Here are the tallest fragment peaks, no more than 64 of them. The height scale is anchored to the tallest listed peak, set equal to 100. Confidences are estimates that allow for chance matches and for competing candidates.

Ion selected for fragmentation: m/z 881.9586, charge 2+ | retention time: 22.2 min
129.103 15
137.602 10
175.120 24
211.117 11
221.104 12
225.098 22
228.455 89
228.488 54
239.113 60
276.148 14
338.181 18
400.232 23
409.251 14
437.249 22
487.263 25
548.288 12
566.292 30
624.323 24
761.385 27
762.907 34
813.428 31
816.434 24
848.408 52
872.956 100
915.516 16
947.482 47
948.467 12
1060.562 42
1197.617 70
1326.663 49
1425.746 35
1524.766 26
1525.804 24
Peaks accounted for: {"175.12": "y1 +R", "400.23": "y3 +PQ", "487.26": "y4 +S", "624.32": "y5 +H", "761.39": "y6 +H", "848.41": "y7 +S", "947.48": "y8 +V", "1060.56": "y9 +L", "1197.62": "y10 +H", "1326.66": "y11 +E", "1425.75": "y12 +V", "762.91": "y13^2 +V", "813.43": "y14^2 +T", "239.11": "b2 +HT", "338.18": "b3 +V", "437.25": "b4 +V", "566.29": "b5 +E", "816.43": "b7 +HL", "915.52": "b8 +V", "221.10": "b2-H2O", "548.29": "b5-H2O", "211.12": "a2", "872.96": "precursor-H2O^2", "225.10": "int SH"}
Ranked matches:
#1 HTVVEHLVSHHSPQR (confidence 0.99)
Intensity explained: 76%
Source protein: Zinc finger protein 362 (ZNF362, Q5T0B9)
Taxon: Homo sapiens
Neutral mass: 1761.903 Da
Residues the ladder does not order: P13-Q14

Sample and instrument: The material is from Homo sapiens. Recorded for this sample: strain: HEK-293T; material: nuclear extract; extract: mNeonGreen-Trap immunoprecipitation. The proteins were cleaved with trypsin. For these measurements the instrument was Orbitrap Exploris 480 and fragmentation was done by HCD.